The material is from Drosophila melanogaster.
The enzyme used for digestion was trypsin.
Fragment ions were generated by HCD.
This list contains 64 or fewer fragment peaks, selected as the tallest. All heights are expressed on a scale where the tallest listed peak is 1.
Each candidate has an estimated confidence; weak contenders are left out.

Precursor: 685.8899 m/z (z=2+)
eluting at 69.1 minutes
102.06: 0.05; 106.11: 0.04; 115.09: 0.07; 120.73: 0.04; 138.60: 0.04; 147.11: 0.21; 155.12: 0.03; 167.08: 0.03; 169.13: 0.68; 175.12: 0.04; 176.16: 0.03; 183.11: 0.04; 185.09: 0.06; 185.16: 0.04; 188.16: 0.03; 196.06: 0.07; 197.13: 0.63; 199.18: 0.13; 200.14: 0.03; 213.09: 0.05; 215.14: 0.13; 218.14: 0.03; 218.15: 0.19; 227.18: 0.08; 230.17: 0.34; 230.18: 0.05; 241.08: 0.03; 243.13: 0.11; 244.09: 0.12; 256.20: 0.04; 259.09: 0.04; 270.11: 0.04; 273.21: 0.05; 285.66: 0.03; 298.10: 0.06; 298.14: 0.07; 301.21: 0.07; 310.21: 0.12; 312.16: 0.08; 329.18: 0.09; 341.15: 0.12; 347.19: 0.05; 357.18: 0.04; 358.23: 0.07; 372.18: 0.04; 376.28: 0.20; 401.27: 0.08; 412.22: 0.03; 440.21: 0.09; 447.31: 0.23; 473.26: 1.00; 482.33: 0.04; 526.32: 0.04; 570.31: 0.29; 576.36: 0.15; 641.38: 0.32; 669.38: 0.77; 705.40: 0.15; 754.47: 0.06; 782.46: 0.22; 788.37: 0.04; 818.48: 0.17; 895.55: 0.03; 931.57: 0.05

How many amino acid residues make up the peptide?
11 residues long.

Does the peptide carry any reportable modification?
Yes, as follows: a TMT 6/10/11-plex tag on K11.

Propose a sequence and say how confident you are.
AGDPVILEEAK[TMT6plex]
Posterior probability: 99%
Competing matches: nothing close

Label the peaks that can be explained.
102.06 (E immonium); 230.17 (tag ion); 244.09 (b3); 341.15 (b4); 376.28 (y1); 412.22 (a5); 440.21 (b5); 447.31 (y2); 576.36 (y3); 705.40 (y4); 818.48 (y5); 931.57 (y6)

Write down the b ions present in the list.
b3, b4 and b5.